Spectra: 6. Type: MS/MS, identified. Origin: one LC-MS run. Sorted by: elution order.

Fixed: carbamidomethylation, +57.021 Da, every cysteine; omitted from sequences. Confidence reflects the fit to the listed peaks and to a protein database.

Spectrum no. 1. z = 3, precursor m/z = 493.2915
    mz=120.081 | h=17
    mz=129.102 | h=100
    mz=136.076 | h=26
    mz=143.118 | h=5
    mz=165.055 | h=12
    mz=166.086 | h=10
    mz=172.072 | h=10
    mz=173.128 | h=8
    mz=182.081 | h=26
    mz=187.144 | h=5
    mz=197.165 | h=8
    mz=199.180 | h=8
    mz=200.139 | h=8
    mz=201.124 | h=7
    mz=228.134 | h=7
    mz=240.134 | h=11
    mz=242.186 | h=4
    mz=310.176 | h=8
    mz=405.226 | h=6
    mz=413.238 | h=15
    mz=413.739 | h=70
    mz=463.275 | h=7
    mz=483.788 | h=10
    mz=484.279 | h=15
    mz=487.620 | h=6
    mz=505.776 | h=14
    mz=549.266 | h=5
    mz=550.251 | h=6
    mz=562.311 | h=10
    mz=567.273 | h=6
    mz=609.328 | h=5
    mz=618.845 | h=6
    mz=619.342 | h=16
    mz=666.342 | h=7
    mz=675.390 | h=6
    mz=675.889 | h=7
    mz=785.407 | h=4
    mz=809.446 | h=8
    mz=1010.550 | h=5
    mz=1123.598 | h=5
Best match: KLITKDLVQEKY (firm)
Fragment matches: Imm-Y at 136.08, y1 at 182.08, b2 at 242.19, y2 at 310.18, precursor-17^3+ at 487.62, y4-18 at 549.27, y4-17 at 550.25, y4 at 567.27, y10^2+ at 618.85, y5 at 666.34, y11^2+ at 675.39, y11^2+ M+1 at 675.89, y9 at 1123.60

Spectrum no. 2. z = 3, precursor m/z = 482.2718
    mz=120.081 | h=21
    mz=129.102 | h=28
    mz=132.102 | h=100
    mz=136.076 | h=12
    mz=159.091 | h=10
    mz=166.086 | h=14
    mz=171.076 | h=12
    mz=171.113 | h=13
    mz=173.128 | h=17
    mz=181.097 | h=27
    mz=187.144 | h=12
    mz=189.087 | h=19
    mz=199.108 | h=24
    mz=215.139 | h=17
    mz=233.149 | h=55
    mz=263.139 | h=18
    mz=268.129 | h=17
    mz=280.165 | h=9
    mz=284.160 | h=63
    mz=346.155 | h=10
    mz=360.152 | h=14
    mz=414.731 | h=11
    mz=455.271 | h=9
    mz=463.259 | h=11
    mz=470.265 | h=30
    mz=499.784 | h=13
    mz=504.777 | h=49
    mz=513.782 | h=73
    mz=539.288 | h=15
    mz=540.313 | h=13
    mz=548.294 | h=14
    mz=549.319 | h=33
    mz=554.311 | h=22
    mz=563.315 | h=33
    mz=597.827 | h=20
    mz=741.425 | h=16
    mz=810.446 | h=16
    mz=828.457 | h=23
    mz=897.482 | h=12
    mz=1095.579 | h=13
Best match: DRVKLESPTVSTL (firm)
Fragment matches: y1 at 132.10, int(ST-18) at 171.08, int(PT-28) at 171.11, int(PT-18) at 181.10, int(ST) at 189.09, int(PT) at 199.11, y2-18 at 215.14, y2 at 233.15, b7^2+ at 414.73, b8^2+ at 463.26, b9-18^2+ at 504.78, b9^2+ at 513.78, b10-18^2+ at 554.31, b10^2+ at 563.32, b11-18^2+ at 597.83, b6 at 741.43, b7-18 at 810.45, b7 at 828.46

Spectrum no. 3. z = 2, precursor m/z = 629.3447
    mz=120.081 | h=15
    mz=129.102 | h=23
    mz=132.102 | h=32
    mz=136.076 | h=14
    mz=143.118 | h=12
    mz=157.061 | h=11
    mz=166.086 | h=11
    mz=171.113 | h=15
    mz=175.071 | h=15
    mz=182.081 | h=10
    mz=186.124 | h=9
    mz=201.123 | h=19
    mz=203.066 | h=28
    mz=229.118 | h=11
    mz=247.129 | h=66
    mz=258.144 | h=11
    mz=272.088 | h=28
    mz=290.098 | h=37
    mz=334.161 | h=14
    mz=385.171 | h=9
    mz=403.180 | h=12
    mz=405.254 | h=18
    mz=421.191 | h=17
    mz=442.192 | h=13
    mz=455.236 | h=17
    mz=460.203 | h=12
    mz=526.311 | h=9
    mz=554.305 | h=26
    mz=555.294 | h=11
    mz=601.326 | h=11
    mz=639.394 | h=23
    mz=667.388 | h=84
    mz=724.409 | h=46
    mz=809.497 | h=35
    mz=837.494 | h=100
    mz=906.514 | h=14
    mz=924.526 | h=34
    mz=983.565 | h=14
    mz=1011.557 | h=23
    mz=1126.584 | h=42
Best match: SPNRVIGLSSDL (firm)
Fragment matches: y1 at 132.10, int(IG-28) at 143.12, int(SS-18) at 157.06, int(IG) at 171.11, int(SS) at 175.07, int(LS) at 201.12, int(SD) at 203.07, y2-18 at 229.12, y2 at 247.13, int(GLS) at 258.14, int(SSD-18) at 272.09, int(SSD) at 290.10, y3 at 334.16, y4-18 at 403.18, y4 at 421.19, b4 at 455.24, a5 at 526.31, b5 at 554.31, a6 at 639.39, b6 at 667.39, b7 at 724.41, a8 at 809.50, b8 at 837.49, b9-18 at 906.51, b9 at 924.53, a10 at 983.57, b10 at 1011.56, b11 at 1126.58

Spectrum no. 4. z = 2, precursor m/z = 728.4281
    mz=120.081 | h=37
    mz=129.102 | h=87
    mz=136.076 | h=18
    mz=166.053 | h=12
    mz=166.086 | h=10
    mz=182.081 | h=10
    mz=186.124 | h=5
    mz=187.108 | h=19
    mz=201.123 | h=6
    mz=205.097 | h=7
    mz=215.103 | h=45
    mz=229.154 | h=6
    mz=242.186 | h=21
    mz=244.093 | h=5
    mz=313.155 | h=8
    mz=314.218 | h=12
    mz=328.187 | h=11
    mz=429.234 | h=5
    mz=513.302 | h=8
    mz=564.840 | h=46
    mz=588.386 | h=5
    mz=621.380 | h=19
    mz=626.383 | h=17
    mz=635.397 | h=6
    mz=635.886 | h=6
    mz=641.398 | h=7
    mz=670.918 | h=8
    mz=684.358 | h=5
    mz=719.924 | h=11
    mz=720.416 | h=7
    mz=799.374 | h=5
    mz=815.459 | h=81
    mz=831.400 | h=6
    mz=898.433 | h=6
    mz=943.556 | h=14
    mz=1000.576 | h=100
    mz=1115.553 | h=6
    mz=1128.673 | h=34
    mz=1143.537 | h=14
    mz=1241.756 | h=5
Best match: DVIKGKPIRIMW (firm)
Fragment matches: int(KG) at 186.12, a2 at 187.11, y1 at 205.10, b2 at 215.10, int(IK) at 242.19, int(KGK) at 314.22, b3 at 328.19, b5 at 513.30, y9^2+ at 564.84, y10^2+ at 621.38, b11^2+ at 626.38, b6 at 641.40, y11^2+ at 670.92, y6 at 815.46, y7 at 943.56, y8 at 1000.58, y9 at 1128.67, y10 at 1241.76

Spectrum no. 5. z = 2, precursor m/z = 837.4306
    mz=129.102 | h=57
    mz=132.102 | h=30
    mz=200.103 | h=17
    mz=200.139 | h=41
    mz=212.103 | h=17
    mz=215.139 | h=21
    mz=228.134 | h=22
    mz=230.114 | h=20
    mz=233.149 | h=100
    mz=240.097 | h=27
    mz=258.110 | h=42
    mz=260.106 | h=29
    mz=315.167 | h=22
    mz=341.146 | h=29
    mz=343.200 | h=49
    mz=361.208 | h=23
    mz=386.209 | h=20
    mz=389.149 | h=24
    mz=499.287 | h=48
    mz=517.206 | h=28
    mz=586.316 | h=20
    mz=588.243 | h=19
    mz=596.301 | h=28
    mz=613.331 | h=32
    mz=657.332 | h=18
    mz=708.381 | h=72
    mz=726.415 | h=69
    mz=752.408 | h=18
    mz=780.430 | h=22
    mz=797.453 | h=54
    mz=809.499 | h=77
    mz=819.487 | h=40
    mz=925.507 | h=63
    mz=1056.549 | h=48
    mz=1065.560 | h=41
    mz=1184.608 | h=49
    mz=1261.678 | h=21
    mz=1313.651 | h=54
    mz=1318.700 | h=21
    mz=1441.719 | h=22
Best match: AKDALNLAQMQEQTL (firm)
Fragment matches: y1 at 132.10, int(AQ) at 200.10, b2 at 200.14, int(QT-18) at 212.10, y2-18 at 215.14, int(LN) at 228.13, int(QT) at 230.11, y2 at 233.15, int(QE-18) at 240.10, int(QE) at 258.11, int(QM) at 260.11, b3 at 315.17, y3-18 at 343.20, y3 at 361.21, int(MQE) at 389.15, b5 at 499.29, int(QMQE) at 517.21, b6-17 at 596.30, b6 at 613.33, b12^2+ at 657.33, b7 at 726.42, b8-17 at 780.43, b8 at 797.45, b9 at 925.51, b10 at 1056.55, b11 at 1184.61, b12 at 1313.65, b13 at 1441.72

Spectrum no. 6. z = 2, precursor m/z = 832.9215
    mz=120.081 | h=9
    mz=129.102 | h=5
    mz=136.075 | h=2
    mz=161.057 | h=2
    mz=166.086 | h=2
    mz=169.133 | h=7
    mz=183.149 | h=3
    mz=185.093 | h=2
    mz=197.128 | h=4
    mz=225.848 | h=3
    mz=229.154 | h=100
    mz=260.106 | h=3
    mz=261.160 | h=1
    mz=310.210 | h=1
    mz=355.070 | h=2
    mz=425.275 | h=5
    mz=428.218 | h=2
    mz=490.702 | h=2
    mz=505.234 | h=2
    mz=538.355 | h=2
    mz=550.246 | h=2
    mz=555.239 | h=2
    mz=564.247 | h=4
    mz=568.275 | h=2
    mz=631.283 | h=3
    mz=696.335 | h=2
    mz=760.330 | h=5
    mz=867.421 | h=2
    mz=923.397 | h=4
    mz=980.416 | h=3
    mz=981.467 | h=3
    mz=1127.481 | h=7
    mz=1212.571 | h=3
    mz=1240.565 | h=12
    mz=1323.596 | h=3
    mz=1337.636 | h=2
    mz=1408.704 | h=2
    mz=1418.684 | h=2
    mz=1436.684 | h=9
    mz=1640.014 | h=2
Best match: VCNKEEYGFLPVPL (firm)
Fragment matches: Imm-F at 120.08, Imm-Y at 136.08, int(PV-28) at 169.13, int(PV) at 197.13, y2 at 229.15, b2 at 260.11, int(FL) at 261.16, y3-18 at 310.21, y4 at 425.28, b8^2+ at 490.70, y5 at 538.36, int(KEEY) at 550.25, b9-18^2+ at 555.24, b9^2+ at 564.25, b5 at 631.28, b6 at 760.33, b7 at 923.40, b8 at 980.42, b9 at 1127.48, a10 at 1212.57, b10 at 1240.57, b11 at 1337.64, b12-18 at 1418.68, b12 at 1436.68

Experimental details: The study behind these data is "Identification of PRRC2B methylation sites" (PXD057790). Species: Homo sapiens. The sample: strain: HEK 293T; extract: chymotrypsin digest. Digestion: chymotrypsin. MS/MS on Q Exactive, fragmentation by HCD.